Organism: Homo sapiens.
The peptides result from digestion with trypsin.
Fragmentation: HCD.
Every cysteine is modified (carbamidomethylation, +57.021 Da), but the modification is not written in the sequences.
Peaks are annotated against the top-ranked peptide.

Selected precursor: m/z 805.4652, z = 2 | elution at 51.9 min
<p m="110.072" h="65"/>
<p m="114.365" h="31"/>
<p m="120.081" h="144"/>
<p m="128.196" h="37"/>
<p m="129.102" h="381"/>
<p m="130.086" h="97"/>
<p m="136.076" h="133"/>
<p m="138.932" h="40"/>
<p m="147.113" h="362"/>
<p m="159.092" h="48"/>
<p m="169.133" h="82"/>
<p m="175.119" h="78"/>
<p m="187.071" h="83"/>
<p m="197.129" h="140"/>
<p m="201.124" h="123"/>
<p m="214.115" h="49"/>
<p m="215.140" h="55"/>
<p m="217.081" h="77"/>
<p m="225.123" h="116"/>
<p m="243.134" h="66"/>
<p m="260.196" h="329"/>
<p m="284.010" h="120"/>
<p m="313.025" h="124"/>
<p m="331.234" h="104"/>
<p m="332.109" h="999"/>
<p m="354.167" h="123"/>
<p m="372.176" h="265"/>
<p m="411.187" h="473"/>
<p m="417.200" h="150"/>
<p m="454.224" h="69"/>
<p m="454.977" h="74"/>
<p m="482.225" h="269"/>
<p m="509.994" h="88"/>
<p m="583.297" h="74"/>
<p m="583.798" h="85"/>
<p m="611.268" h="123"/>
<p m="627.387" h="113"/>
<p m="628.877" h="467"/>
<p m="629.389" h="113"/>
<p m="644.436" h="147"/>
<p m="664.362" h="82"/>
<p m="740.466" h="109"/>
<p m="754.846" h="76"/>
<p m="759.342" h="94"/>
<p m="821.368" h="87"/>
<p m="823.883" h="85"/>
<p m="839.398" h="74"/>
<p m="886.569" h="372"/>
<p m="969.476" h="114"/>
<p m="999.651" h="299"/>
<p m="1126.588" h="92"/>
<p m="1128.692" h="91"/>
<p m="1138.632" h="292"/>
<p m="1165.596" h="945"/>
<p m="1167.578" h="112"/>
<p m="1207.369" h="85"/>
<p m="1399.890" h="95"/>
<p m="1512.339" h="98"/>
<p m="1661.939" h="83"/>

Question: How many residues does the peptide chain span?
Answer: It has 15 residues.

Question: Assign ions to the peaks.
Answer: {"147.113": "y1", "260.196": "y2", "331.234": "y3", "644.436": "y6", "886.569": "y8", "999.651": "y9", "1128.692": "y10", "628.877": "y12++", "225.123": "b2", "354.167": "b3", "411.187": "b4", "482.225": "b5", "611.268": "b6", "583.798": "b11++", "129.102": "y1-H2O", "130.086": "y1-NH3", "821.368": "b8-NH3", "197.129": "a2"}

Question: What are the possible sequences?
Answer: [Gln->pyro-Glu]-QLEGAEINKSLLALK
P(correct): 99%
Lower-ranked matches: n/a

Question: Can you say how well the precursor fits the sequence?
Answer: Calculated m/z: 805.4616; error: +4.5 ppm.

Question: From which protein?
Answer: Kinesin-like protein KIF2B (KIF2B, Q8N4N8), residues 465 to 479.

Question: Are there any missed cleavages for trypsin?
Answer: 1 left uncut: after K9.